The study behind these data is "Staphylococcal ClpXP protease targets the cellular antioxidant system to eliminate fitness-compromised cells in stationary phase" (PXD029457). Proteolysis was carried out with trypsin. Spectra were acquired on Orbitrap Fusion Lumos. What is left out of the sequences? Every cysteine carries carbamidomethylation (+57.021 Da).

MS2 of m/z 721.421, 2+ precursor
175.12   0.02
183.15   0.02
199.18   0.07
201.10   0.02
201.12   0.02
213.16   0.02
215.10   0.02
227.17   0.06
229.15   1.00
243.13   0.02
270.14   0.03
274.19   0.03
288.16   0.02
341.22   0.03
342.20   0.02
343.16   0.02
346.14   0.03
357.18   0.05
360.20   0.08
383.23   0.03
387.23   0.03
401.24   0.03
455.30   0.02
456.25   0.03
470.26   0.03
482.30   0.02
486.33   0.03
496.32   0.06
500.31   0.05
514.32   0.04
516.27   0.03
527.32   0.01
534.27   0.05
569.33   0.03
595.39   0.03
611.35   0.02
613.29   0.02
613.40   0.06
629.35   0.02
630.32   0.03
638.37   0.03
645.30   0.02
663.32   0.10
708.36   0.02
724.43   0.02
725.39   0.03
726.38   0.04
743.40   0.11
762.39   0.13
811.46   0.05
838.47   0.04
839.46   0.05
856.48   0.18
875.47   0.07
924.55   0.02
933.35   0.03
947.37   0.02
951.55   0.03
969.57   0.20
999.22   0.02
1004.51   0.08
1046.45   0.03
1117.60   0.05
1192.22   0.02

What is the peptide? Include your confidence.
IISSLVENIIMPL
Certainty: almost certain, 99%

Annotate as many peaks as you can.
229.15 is y2 | 360.20 is y3 | 227.17 is b2 | 401.24 is b4 | 514.32 is b5 | 613.40 is b6 | 856.48 is b8 | 969.57 is b9 | 383.23 is b4-H2O | 496.32 is b5-H2O | 595.39 is b6-H2O | 724.43 is b7-H2O | 838.47 is b8-H2O | 839.46 is b8-NH3 | 951.55 is b9-H2O | 199.18 is a2 | 201.12 is IS internal | 213.16 is LV internal | 270.14 is ISS-H2O internal | 288.16 is ISS internal | 341.22 is NII internal | 342.20 is LVE internal | 343.16 is VEN internal | 357.18 is ENI internal | 387.23 is SSLV internal | 456.25 is LVEN internal | 470.26 is ENII internal

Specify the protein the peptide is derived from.
Large-conductance mechanosensitive channel (mscL, P68803), residues 30 to 42.

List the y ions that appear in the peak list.
y2 and y3.

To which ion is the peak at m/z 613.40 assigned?
The m/z 613.40 peak is b6, meaning the first 6 residues (IISSLV), charge 1+.